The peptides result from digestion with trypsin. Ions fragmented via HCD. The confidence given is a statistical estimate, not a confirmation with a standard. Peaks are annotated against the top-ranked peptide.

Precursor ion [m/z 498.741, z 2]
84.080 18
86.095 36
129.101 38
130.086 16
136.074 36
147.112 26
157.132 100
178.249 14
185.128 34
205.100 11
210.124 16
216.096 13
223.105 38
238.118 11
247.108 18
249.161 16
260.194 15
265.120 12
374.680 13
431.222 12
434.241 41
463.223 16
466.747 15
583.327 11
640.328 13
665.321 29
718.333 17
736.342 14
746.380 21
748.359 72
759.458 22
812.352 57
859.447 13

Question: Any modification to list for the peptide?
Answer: Yes, report oxidation on M3 and oxidation on M5.

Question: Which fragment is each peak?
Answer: Imm-K-NH3 (84.08), Imm-L/I (86.10), y1-H2O (129.10), y1-NH3 (130.09), y1 (147.11), a2 (157.13), b2 (185.13), y2 (260.19), y7-CH4SO²⁺ (431.22), y7²⁺ (463.22), y5 (665.32), y6 (812.35)

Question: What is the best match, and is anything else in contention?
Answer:
- ALM(ox)EM(ox)ELK	0.99